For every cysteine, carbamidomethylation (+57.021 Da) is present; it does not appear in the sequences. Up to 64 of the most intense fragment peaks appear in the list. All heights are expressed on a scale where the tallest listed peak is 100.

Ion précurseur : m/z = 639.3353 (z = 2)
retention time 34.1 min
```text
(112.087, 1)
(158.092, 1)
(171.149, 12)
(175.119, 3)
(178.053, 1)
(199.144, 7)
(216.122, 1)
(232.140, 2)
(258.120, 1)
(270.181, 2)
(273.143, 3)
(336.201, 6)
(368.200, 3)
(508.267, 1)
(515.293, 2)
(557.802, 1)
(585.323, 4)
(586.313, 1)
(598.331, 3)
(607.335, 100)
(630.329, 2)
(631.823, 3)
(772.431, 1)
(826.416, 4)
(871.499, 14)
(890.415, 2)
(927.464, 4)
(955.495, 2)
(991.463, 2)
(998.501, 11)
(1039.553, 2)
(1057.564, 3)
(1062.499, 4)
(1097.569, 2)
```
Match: VVATGDRTVM[Oxidation]GR
P(correct): 90%
Other possibilities: none found
Modified residues: oxidation on M10; Calculated monoisotopic mass: 1276.6558 Da; Share of listed intensity explained: 71%; Bond coverage: 5 of 11; Protein match: Sodium/potassium-transporting ATPase subunit alpha-3 (Atp1a3, Q6PIC6); Specificity: one end was not made by the enzyme; Order not shown by the fragments: T4-D6, R7-M10
Matched peaks:
| m/z | ion |
|---|---|
| 175.12 | y1+ |
| 232.14 | y2+ |
| 368.20 | y6++ |
| 199.14 | b2+ |
| 270.18 | b3+ |
| 158.09 | y1-NH3+ |
| 515.29 | y5-CH4SO+ |
| 336.20 | y6-CH4SO++ |
| 890.42 | y8-NH3+ |
| 991.46 | y9-NH3+ |
| 1062.50 | y10-NH3+ |
| 1039.55 | b11-CH4SO+ |
| 171.15 | a2+ |
| 607.34 | precursor-CH4SO++ |
| 630.33 | precursor-H2O++ |
| 112.09 | imm R-NH3 |

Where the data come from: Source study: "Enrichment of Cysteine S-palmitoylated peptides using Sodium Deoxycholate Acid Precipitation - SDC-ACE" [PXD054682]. The study's record names Acyrthosiphon pisum and Mus musculus. The study introduces SDC-ACE, an enrichment method for S-palmitoylated peptides based on their co-precipitation with sodium deoxycholate under acidic conditions. It is applied to mouse brain, to six mouse tissues compared by TMTpro labelling, and to brains of diabetic db/db mice versus wild type. Conditions of this sample: material: tissue membrane protein fraction (pooled TMT mix of six tissues); tmt channels: kidney, heart, brain, liver, brown adipose tissue, white adipose tissue (2 replicates each), tissue mixture; extract: SDC-ACE enriched de-palmitoylated peptides; method: TMTpro labelling, high pH RP fractionation, Orbitrap Exploris 480, HCD; fraction: high pH fraction 03. Peptides were produced with trypsin as the protease. Fragmentation method: HCD.